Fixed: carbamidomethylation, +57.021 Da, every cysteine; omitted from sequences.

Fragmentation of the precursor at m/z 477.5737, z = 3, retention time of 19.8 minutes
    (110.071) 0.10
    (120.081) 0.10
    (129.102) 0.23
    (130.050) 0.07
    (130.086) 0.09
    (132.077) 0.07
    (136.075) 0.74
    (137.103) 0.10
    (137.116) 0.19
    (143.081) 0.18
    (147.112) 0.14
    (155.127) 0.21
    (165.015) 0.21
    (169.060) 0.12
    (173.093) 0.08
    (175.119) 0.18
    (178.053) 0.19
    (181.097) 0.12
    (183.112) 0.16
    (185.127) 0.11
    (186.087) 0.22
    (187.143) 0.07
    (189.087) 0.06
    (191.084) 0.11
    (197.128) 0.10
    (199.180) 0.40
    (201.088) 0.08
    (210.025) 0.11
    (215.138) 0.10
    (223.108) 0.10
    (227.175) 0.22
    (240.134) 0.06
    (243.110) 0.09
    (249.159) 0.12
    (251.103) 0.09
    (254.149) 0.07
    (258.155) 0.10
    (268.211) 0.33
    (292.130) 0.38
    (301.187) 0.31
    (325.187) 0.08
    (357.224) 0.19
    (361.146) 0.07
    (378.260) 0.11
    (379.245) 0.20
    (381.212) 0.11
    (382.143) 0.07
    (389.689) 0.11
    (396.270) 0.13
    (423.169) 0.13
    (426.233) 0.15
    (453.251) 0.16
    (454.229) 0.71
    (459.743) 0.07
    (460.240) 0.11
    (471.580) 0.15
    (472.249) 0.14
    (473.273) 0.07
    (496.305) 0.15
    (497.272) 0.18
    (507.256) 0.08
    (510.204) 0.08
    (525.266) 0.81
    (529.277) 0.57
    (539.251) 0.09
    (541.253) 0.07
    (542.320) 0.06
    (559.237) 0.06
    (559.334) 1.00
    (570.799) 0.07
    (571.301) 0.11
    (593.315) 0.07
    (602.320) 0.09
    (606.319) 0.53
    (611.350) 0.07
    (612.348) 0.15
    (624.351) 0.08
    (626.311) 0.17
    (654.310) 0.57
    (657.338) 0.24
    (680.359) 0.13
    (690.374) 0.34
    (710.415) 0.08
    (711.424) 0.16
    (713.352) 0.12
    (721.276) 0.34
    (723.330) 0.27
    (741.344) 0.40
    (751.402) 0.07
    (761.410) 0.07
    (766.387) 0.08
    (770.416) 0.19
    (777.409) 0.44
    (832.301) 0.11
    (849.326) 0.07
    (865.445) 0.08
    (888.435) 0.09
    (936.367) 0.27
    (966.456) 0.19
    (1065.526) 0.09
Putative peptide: SR(+10.01)AEAESMYQIK(+8.01)
Estimated confidence: almost certain
Modified residues: a heavy SILAC label on R2 and a heavy SILAC label on K12 | Precursor error: +0.2 ppm | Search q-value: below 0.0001 | Organism: Homo sapiens | Residues the ladder does not order: S1-R2
Interpreted peaks: y4 (559.334), b5 (525.266), Imm-Y (136.075), b4 (454.229), b6 (654.310), y6 (777.409), b7 (741.344), y5 (690.374), y2 (268.211), b7-H2O (723.330), y1 (155.127), y3-NH3 (379.245), y1-H2O (137.116), a5 (497.272), a6 (626.311), a4 (426.233), int(MYQ) (423.169), y3 (396.270), a7 (713.352), y3-H2O (378.260), y7-H2O (888.435), b5-H2O (507.256), b3 (325.187), int(SMYQ) (510.204), int(SMY) (382.143), b2 (254.149)

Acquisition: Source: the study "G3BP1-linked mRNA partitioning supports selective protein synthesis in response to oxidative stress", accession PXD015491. Species: Homo sapiens. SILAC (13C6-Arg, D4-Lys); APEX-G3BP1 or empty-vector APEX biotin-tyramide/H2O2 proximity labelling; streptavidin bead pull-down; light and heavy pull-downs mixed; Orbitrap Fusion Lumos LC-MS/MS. Sample details: strain: PC-3; material: cells; extract: streptavidin pull-down of APEX-biotinylated proteins; silac mix: light empty-vector APEX control and heavy APEX-G3BP1. Cleavage enzyme: trypsin. Instrument and fragmentation method: Orbitrap Fusion Lumos, HCD.